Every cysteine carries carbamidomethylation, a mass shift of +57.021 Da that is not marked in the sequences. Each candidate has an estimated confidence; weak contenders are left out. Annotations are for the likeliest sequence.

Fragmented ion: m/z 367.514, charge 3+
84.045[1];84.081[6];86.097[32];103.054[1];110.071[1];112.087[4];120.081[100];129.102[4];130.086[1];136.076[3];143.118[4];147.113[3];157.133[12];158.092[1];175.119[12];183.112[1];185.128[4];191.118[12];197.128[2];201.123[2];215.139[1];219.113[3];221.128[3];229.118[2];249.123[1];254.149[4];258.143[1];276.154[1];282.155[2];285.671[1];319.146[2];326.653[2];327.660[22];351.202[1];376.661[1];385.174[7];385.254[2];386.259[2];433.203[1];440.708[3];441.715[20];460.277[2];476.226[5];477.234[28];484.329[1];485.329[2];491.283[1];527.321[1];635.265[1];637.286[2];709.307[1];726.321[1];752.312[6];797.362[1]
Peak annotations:
| m/z | ion |
|---|---|
| 175.119 | y1 +R |
| 327.660 | y4^2+ +CYR |
| 385.174 | y5^2+ +D |
| 441.715 | y6^2+ +L |
| 477.234 | y7^2+ +A |
| 219.113 | b2 +FA |
| 158.092 | y1-NH3 |
| 637.286 | y4-NH3 |
| 319.146 | y4-NH3^2+ |
| 376.661 | y5-NH3^2+ |
| 433.203 | y6-NH3^2+ |
| 752.312 | b6-H2O |
| 191.118 | a2 |
| 157.133 | int(AL-CO) |
| 185.128 | int(AL) |
| 201.123 | int(LD-CO) |
| 229.118 | int(LD) |
| 86.097 | Imm-L/I |
| 112.087 | Imm-R-NH3 |
| 120.081 | Imm-F |
| 136.076 | Imm-Y |
Shortlist:
1) FALDCYRR	0.99
PTMs: only the fixed ones | Molecular formula: C48H73N15O13S | Monoisotopic mass: 1099.5233 Da | Cleavages seen: 5 of 7 | Precursor neutral mass: 1099.520 Da

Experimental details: The sample was prepared from Moorella thermoacetica ATCC 39073. Experimental condition: strain: ATCC 39073; material: spores; treatment: sporulation at 55 °C; medium: meat liver agar; extract: total spore protein extract. The digestion used trypsin. The spectra come from Exactive Plus, and fragmentation was by HCD.